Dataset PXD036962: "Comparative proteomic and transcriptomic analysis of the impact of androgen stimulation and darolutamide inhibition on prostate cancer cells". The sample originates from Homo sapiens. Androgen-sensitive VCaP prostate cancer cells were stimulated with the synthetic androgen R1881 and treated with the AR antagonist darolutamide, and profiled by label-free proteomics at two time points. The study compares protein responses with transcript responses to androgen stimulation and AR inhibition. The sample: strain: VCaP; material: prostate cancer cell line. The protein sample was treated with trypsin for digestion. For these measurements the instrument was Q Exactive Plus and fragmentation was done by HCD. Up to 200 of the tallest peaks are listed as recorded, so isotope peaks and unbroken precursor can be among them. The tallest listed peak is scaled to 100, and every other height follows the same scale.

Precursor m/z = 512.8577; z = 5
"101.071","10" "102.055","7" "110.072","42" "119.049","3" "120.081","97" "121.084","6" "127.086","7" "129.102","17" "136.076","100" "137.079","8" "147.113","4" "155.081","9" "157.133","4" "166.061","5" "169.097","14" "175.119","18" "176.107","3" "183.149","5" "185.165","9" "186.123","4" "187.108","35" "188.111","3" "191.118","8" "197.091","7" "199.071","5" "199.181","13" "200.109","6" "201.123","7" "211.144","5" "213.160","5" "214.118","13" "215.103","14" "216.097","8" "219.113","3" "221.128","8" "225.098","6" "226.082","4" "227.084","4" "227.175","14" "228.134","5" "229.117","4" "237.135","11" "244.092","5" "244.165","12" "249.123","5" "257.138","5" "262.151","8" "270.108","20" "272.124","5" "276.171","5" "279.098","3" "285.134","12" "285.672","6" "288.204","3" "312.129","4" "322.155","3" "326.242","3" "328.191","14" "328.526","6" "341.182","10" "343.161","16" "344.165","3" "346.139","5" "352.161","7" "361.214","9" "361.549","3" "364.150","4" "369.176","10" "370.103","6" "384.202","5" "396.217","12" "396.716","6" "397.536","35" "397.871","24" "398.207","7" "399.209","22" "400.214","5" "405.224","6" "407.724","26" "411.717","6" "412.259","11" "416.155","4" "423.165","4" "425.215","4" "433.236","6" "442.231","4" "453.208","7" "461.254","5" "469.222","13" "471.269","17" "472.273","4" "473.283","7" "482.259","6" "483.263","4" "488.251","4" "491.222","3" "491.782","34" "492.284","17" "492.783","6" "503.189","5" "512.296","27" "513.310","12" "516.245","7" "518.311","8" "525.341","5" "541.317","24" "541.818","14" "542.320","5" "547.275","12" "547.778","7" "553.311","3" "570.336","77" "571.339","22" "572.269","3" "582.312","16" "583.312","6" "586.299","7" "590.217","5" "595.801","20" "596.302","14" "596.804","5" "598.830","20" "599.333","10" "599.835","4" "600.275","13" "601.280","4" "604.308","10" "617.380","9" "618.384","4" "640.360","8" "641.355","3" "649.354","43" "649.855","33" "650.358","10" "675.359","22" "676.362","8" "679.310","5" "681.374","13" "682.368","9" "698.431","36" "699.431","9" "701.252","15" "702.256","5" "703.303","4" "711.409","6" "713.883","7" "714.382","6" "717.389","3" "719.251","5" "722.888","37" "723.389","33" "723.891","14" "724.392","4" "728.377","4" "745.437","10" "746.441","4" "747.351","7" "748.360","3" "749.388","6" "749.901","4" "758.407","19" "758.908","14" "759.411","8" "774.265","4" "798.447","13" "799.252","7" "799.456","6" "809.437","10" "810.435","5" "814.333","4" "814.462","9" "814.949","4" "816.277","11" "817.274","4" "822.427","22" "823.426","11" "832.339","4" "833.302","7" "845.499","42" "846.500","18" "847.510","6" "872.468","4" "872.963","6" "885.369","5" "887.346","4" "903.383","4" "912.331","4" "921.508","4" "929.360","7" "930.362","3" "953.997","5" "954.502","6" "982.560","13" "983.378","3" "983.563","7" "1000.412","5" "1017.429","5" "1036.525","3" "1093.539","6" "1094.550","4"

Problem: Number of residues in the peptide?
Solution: It contains 22 residues.

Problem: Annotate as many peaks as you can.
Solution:
  175.119 y1+ +R
  288.204 y2+ +I
  473.283 y4+ +GQ
  570.336 y5+ +P
  285.672 y5++
  698.431 y6+ +K
  845.499 y7+ +F
  982.560 y8+ +H
  491.782 y8++
  328.191 y8+++
  541.317 y9++ +V
  361.214 y9+++
  598.830 y10++ +D
  649.354 y11++ +T
  433.236 y11+++
  722.888 y12++ +F
  482.259 y12+++
  758.407 y13++ +A
  814.949 y14++ +L
  872.468 y15++ +D
  953.997 y16++ +Y
  214.118 b2+ +VN
  343.161 b3+ +E
  553.311 y5-NH3+
  713.883 y12-H2O++
  749.901 y13-NH3++
  197.091 b2-NH3+
  186.123 a2+
  127.086 int(PG-CO)
  155.081 int(PG)
  187.108 int(DV-CO)
  191.118 int(AF-CO)
  201.123 int(DL-CO)
  215.103 int(DV)
  216.097 int(NE-CO)
  219.113 int(AF)
  221.128 int(FT-CO)
  225.098 int(SH)
  226.082 int(NE-H2O)
  229.117 int(DL)
  237.135 int(VH)
  244.092 int(NE)
  249.123 int(FT)
  257.138 int(HF-CO)
  276.171 int(FK)
  279.098 int(YD)
  285.134 int(HF)
  312.129 int(SSH)
  346.139 int(FTD-H2O)
  352.161 int(DVH)
  364.150 int(FTD)
  384.202 int(VHF)
  416.155 int(HYD)
  453.208 int(TDVH)
  503.189 int(SHYD)
  512.296 int(VHFK)
  101.071 imm Q
  102.055 imm E
  110.072 imm H
  120.081 imm F
  136.076 imm Y
  121.084 imm F iso1
  137.079 imm Y iso1
  188.111 int(DV-CO) iso1
  328.526 y8+++ iso1
  344.165 b3+ iso1
  361.549 y9+++ iso1
  492.284 y8++ iso1
  492.783 y8++ iso2
  541.818 y9++ iso1
  542.320 y9++ iso2
  571.339 y5+ iso1
  599.333 y10++ iso1
  599.835 y10++ iso2
  649.855 y11++ iso1
  650.358 y11++ iso2
  699.431 y6+ iso1
  714.382 y12-H2O++ iso1
  723.389 y12++ iso1
  723.891 y12++ iso2
  724.392 y12++ iso3
  758.908 y13++ iso1
  759.411 y13++ iso2
  846.500 y7+ iso1
  847.510 y7+ iso2
  872.963 y15++ iso1
  954.502 y16++ iso1
  983.563 y8+ iso1

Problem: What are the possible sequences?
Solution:
1) VNESSHYDLAFTDVHFKPGQIR	99%

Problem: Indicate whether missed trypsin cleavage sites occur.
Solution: Count: 0.

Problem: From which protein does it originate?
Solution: Tripeptidyl-peptidase 2 (TPP2, P29144), residues 639 to 660.

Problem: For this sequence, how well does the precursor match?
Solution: +0.6 ppm, based on a calculated m/z of 512.8574.